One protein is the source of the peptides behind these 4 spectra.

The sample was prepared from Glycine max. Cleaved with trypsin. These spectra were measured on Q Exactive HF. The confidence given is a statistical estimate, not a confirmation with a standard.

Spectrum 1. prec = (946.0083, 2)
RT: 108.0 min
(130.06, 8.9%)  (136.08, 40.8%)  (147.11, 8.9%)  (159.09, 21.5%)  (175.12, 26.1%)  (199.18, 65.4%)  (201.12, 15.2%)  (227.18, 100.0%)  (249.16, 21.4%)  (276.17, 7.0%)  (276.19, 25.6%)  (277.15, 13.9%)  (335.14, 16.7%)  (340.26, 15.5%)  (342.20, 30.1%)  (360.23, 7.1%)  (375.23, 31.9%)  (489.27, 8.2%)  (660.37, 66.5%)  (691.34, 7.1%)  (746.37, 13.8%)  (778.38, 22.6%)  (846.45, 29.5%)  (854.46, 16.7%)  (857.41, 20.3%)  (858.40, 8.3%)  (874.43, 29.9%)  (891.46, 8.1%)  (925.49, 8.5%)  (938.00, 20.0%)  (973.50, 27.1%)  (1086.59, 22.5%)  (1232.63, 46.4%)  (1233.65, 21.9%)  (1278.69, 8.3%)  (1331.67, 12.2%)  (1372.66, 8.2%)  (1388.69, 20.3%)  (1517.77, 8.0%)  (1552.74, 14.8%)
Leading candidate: LLLYGNMLVQEQENVK
Probability: 90%
Not ruled out: n/a
Peak annotations: 227.18: b2 | 199.18: a2 | 136.08: Imm-Y | 874.43: y7 | 973.50: y8 | 1086.59: y9 | 249.16: internal LY-CO | 857.41: y7-NH3 | 1388.69: y12 | 335.14: internal YGN | 340.26: b3 | 277.15: internal LY | 746.37: y6 | 1331.67: y11 | 147.11: y1 | 489.27: y4 | 360.23: y3

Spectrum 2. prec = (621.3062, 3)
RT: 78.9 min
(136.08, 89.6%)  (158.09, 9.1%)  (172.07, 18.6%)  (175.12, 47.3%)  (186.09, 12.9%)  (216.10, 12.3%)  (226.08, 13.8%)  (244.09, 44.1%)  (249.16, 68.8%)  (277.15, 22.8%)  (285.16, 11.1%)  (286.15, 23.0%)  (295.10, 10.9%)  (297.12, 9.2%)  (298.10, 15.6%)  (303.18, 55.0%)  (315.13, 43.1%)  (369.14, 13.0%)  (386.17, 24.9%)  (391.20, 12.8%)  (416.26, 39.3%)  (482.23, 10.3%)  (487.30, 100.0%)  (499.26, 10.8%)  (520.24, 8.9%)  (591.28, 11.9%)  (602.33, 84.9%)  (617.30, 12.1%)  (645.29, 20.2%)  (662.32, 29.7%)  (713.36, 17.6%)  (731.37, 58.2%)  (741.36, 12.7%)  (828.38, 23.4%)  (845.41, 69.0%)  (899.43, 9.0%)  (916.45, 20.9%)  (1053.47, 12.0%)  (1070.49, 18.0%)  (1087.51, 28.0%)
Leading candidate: YLNEAALGNANEDAIQR
Probability: 99%
Not ruled out: n/a
Peak annotations: 487.30: y4 | 136.08: Imm-Y | 602.33: y5 | 845.41: y7 | 249.16: a2 | 731.37: y6 | 303.18: y2 | 175.12: y1 | 244.09: internal NE | 315.13: internal NEA | 416.26: y3 | 662.32: b6 | 1087.51: y10 | 386.17: internal NEAA | 828.38: y7-NH3 | 286.15: y2-NH3 | 277.15: b2 | 916.45: y8 | 645.29: b6-NH3 | 172.07: internal GN | 1070.49: y10-NH3 | 713.36: y6-H2O | 226.08: internal NE-H2O | 186.09: internal NA | 391.20: b3 | 216.10: internal NE-CO | 591.28: b5 | 285.16: internal LGN | 297.12: internal NEA-H2O | 158.09: y1-NH3 | 520.24: b4

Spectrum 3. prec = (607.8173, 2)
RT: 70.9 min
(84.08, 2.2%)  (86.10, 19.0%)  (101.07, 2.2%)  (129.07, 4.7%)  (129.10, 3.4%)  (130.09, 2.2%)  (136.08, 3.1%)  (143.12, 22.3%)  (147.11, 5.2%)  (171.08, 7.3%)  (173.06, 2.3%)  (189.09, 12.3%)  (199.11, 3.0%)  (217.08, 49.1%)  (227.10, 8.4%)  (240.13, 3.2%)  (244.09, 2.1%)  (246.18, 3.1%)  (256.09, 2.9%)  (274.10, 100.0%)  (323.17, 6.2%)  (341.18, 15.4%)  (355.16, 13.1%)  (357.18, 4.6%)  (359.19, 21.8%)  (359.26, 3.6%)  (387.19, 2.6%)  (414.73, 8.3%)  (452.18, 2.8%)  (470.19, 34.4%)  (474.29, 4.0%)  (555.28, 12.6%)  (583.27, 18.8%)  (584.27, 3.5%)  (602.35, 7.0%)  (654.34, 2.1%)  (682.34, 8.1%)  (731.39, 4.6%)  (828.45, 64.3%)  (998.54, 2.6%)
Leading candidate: TDGIPEQDIVK
Probability: 99%
Not ruled out: n/a
Peak annotations: 274.10: b3 | 828.45: y7 | 217.08: b2 | 470.19: internal PEQD | 359.19: a4 | 86.10: Imm-L/I | 583.27: internal PEQDI | 355.16: internal PEQ | 189.09: a2 | 227.10: internal PE | 414.73: y7^2 | 682.34: internal PEQDIV | 602.35: y5 | 147.11: y1 | 731.39: y6 | 357.18: internal QDI | 474.29: y4 | 129.10: y1-H2O | 246.18: y2 | 199.11: internal PE-CO | 256.09: b3-H2O | 998.54: y9 | 387.19: b4 | 173.06: internal DG | 101.07: Imm-Q | 84.08: Imm-K-NH3 | 130.09: y1-NH3 | 244.09: internal QD

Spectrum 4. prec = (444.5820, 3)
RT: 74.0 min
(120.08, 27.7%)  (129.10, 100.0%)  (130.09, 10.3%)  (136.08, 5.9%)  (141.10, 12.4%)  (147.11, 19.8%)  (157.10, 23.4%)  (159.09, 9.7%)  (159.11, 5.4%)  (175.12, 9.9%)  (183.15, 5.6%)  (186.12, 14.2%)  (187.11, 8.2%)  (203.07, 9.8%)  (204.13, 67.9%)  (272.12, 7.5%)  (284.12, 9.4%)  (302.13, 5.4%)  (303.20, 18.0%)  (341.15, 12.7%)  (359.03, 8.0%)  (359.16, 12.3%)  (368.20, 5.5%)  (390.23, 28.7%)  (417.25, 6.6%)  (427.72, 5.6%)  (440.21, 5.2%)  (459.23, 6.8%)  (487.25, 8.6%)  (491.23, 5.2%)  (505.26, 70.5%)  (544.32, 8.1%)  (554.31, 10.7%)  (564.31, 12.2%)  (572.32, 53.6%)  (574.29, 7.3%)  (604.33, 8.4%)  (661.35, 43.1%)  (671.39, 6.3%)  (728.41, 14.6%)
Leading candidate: KWISGVGVDSVGK
Probability: 99%
Not ruled out: n/a
Peak annotations: 129.10: y1-H2O | 505.26: y5 | 204.13: y2 | 572.32: b5 | 661.35: y7 | 390.23: y4 | 157.10: internal GV | 147.11: y1 | 303.20: y3 | 728.41: b7 | 186.12: y2-H2O | 359.16: internal GVDS | 554.31: b5-H2O | 130.09: y1-NH3 | 203.07: internal DS | 159.09: Imm-W | 284.12: internal VDS-H2O | 487.25: y5-H2O | 604.33: y6 | 187.11: y2-NH3 | 544.32: a5 | 272.12: internal GVD | 671.39: b6 | 302.13: internal VDS

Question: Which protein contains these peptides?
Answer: Ribulose bisphosphate carboxylase/oxygenase activase, chloroplastic (RCAbeta, C6T859).

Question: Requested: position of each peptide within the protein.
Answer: TDGIPEQDIVK (327-337), KWISGVGVDSVGK (364-376), LLLYGNMLVQEQENVK (398-413), YLNEAALGNANEDAIQR (421-437).

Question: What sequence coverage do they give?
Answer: The peptides include 57 of the 443 residues of the protein (13%).